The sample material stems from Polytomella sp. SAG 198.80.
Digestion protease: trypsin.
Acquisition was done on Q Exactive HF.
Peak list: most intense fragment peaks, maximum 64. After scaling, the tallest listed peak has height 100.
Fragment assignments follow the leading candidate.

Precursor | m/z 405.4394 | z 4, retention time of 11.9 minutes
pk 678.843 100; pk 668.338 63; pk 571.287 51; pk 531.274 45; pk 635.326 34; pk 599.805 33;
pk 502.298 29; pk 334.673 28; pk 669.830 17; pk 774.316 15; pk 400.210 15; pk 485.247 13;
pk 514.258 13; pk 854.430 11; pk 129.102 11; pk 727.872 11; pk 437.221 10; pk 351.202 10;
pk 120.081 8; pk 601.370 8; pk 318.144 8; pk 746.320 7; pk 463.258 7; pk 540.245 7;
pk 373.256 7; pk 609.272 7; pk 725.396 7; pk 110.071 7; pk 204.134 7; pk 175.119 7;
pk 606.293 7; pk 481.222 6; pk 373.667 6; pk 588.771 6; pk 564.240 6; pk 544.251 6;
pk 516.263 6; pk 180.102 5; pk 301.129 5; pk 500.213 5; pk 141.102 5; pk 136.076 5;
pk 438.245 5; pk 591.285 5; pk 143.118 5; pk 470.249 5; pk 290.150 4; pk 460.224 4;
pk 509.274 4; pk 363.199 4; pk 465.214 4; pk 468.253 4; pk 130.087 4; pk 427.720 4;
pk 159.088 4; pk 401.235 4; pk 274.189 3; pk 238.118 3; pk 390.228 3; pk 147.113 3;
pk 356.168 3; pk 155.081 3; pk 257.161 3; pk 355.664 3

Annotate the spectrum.
147.113 [y(1)], 204.134 [y(2)], 351.202 [y(3)], 571.287 [y(5)], 668.338 [y(6)], 334.673 [y(6)++], 606.293 [y(10)++], 129.102 [y(1)-H2O], 130.087 [y(1)-NH3], 318.144 [internal-PGY], 465.214 [internal-PGYF], 544.251 [internal-DKYH], 110.071 [H immonium], 120.081 [F immonium], 136.076 [Y immonium]

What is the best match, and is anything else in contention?
IM[Oxidation]M[Oxidation]DKYHPGYFGK
Posterior probability: 0.99